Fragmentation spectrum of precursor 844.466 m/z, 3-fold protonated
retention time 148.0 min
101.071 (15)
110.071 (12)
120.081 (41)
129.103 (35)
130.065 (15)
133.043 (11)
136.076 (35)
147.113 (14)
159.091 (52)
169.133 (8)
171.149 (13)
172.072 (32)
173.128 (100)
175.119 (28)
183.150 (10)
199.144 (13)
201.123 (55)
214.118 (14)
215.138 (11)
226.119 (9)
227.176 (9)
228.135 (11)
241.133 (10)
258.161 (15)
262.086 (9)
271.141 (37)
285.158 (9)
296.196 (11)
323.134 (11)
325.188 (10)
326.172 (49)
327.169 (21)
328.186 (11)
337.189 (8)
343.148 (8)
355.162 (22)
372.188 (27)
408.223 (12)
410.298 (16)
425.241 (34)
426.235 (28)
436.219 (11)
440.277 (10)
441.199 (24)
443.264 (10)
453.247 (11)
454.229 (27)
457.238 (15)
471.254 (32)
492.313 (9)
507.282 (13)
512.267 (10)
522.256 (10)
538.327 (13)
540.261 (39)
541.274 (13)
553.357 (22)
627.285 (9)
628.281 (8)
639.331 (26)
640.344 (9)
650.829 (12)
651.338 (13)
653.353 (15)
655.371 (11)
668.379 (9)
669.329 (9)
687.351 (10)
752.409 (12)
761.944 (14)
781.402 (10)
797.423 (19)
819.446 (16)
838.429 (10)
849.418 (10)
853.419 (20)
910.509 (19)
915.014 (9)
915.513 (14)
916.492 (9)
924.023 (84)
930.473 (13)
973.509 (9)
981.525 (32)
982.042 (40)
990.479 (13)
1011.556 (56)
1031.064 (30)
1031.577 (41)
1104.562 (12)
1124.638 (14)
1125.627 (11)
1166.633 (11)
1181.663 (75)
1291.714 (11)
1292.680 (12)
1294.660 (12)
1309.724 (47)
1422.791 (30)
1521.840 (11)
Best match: SLGNVVDPLDVIQGITLEDLHKR (0.99)
Intensity explained: 54%; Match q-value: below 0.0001; From protein: Valine--tRNA ligase (DPMN_092184, A0A9D4R1F4); Neutral mass: 2530.376 Da; Order not fixed by the main ion series: S1-L2, G3-N4, P8-V11, H21-K22
Explained peaks: 101.071 imm(Q), 110.071 imm(H), 171.149 internal VV-CO, 172.072 internal GN, 173.128 a2, 175.119 y1, 199.144 internal VV, 201.123 b2, 214.118 internal NV, 215.138 internal IT, 271.141 internal GNV, 285.158 internal LGN, 326.172 internal DPL, 328.186 internal LDV, 355.162 b4-NH3, 372.188 b4, 425.241 internal VDPL, 440.277 y3, 441.199 internal DPLD, 443.264 a5, 453.247 b5-H2O, 454.229 b5-NH3, 471.254 b5, 553.357 y4, 655.371 y11++, 668.379 y5, 797.423 y6, 910.509 y7, 915.014 y16-H2O++, 915.513 y16-NH3++, 924.023 y16++, 981.525 y17++, 1011.556 y8, 1031.064 y18++, 1124.638 y9, 1181.663 y10, 1291.714 y11-H2O, 1292.680 y11-NH3, 1309.724 y11, 1422.791 y12

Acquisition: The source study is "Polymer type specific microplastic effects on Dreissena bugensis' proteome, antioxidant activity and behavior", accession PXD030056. Species of origin: Dreissena rostriformis bugensis. Conditions of this sample: material: digestive gland. The digesting enzyme was trypsin. Note that the instrument was Q Exactive HF-X.